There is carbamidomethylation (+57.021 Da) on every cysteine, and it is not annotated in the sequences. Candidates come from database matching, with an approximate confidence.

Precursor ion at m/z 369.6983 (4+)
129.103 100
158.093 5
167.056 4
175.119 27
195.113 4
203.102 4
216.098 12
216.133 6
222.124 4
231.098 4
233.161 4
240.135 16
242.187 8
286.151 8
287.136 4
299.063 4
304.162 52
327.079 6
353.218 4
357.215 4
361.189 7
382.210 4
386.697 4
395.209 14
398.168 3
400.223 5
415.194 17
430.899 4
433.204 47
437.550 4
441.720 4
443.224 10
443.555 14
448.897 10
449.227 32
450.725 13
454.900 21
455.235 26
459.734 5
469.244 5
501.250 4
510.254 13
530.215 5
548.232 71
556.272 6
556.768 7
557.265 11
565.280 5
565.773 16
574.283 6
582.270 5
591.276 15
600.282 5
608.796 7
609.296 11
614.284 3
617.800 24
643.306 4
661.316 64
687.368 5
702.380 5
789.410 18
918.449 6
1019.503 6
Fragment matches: 175.119 = y1; 304.162 = y2; 433.204 = y3; 548.232 = y4; 661.316 = y5; 789.410 = y6; 395.209 = y6++; 918.449 = y7; 459.734 = y7++; 1019.503 = y8; 510.254 = y8++; 574.283 = y9++; 617.800 = y10++; 454.900 = y11+++; 242.187 = b2; 687.368 = b6; 158.093 = y1-NH3; 286.151 = y2-H2O; 287.136 = y2-NH3; 415.194 = y3-H2O; 643.306 = y5-H2O; 386.697 = y6-NH3++; 450.725 = y7-H2O++; 501.250 = y8-H2O++; 565.280 = y9-H2O++; 565.773 = y9-NH3++; 608.796 = y10-H2O++; 203.102 = TE-CO internal; 216.098 = SQ internal; 216.133 = KS internal; 231.098 = TE internal; 357.215 = KLD internal; 455.235 = y11+++ M+1; 609.296 = y10-H2O++ M+1
Matches:
1. LKSQTEKLDEER - 99%
Modifications: none; Formula: C61H106N18O24; Calculated monoisotopic mass: 1474.7627 Da; Species: Homo sapiens; Precursor neutral mass: 1474.764 Da

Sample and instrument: Taxon: Homo sapiens. The peptides come from proteins digested with trypsin. Tandem mass spectra were obtained by HCD.